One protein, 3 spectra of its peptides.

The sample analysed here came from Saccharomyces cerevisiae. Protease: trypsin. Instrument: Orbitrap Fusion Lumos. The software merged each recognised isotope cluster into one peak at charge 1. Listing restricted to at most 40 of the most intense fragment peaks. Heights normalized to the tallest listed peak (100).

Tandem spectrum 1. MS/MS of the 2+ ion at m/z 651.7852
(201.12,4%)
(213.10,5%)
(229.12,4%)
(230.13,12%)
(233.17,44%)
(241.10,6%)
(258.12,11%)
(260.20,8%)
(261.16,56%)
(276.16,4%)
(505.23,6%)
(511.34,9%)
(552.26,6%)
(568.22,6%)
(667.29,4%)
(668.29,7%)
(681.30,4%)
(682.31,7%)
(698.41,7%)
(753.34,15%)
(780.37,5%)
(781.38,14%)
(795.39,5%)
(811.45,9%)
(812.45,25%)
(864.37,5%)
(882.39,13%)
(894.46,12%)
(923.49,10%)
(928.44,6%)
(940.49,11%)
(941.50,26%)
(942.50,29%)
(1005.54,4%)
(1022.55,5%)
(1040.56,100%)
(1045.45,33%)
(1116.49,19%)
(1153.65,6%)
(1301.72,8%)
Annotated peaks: y2+ 276.16, y4+ 505.23, y6+ 753.34, y7+ 882.39, y8+ 1045.45, y9+ 1116.49, b2+ 258.12, y7-H2O+ 864.37, a2+ 230.13
Putative peptide: WAYETFNDEK
P(correct): 0.99
Lower-ranked matches: none

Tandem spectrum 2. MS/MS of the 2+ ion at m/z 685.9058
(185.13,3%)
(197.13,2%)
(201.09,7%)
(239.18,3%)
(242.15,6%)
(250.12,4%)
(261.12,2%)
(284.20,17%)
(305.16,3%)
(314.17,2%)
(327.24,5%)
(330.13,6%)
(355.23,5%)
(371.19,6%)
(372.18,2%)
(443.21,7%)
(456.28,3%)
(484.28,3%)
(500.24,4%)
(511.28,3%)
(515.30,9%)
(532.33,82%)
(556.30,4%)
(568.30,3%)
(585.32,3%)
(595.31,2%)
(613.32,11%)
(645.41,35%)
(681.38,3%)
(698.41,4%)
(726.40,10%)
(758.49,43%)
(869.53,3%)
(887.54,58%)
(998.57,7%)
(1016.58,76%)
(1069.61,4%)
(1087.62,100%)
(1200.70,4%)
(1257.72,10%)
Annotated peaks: y4+ 532.33, y5+ 645.41, y6+ 758.49, y7+ 887.54, y8+ 1016.58, y9+ 1087.62, y10+ 1200.70, y11+ 1257.72, b3+ 284.20, b4+ 355.23, b5+ 484.28, b6+ 613.32, b7+ 726.40, y2-NH3+ 305.16, y4-NH3+ 515.30, y7-H2O+ 869.53, y8-H2O+ 998.57, y9-H2O+ 1069.61, b6-H2O+ 595.31, a4+ 327.24, a5+ 456.28, a6+ 585.32, a7+ 698.41, internal IA 185.13, internal AE 201.09, internal GIA 242.15, internal IAE 314.17, internal AEE 330.13, internal GIAE 371.19, internal EEL 372.18, internal IAEE 443.21
Putative peptide: LGIAEELIPLFR
P(correct): 0.99
Lower-ranked matches: none

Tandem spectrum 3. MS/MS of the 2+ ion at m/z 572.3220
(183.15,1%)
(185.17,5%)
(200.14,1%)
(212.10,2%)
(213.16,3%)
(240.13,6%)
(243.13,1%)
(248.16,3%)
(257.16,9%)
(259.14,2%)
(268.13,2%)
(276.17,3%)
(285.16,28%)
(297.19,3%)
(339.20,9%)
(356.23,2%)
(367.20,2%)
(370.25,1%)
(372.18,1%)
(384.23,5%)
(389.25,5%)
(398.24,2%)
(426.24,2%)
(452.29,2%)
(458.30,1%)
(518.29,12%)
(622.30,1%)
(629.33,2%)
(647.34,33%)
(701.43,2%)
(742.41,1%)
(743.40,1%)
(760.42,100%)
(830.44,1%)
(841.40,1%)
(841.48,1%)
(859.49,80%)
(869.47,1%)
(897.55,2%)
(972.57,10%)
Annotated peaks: y2+ 276.17, y3+ 389.25, y4+ 518.29, y5+ 647.34, y6+ 760.42, y7+ 859.49, y8+ 972.57, b3+ 285.16, b4+ 384.23, y2-NH3+ 259.14, y5-H2O+ 629.33, y6-H2O+ 742.41, y6-NH3+ 743.40, y7-H2O+ 841.48, b3-NH3+ 268.13, b4-NH3+ 367.20, a3+ 257.16, a4+ 356.23, internal IV-CO 185.17, internal IV 213.16, internal LE 243.13, internal LEE 372.18
Putative peptide: GNIVLEELTR
P(correct): 0.99
Lower-ranked matches: none

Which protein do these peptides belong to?
Acetyl-CoA carboxylase, mitochondrial (HFA1, P32874).